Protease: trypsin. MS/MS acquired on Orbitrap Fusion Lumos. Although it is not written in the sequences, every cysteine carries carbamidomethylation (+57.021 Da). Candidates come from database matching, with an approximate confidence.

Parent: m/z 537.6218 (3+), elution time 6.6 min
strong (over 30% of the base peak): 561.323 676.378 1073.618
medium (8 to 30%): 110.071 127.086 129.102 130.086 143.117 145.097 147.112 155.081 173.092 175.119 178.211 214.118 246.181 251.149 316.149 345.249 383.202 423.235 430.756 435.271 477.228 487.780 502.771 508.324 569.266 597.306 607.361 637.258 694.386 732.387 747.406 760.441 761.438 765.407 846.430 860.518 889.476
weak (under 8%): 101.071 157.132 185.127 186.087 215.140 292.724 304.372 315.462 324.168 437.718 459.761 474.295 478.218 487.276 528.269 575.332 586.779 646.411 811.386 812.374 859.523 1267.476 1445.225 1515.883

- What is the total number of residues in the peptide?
  Residues: 16.

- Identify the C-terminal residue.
  Lysine [K].

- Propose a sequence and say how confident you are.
  TALHLASANGNSEVVK
Est. probability: 99%

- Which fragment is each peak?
  147.112: y1, 246.181: y2, 345.249: y3, 474.295: y4, 561.323: y5, 732.387: y7, 846.430: y8, 173.092: b2, 423.235: b4, 607.361: b6, 694.386: b7, 129.102: y1-H2O, 130.086: y1-NH3, 155.081: b2-H2O, 676.378: b7-H2O, 747.406: b8-H2O, 145.097: a2, 316.149: SEV internal, 435.271: ALHL internal, 110.071: H immonium

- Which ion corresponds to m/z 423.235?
  m/z 423.235 is labelled b4, which refers to the first 4 residues (TALH), charge 1+.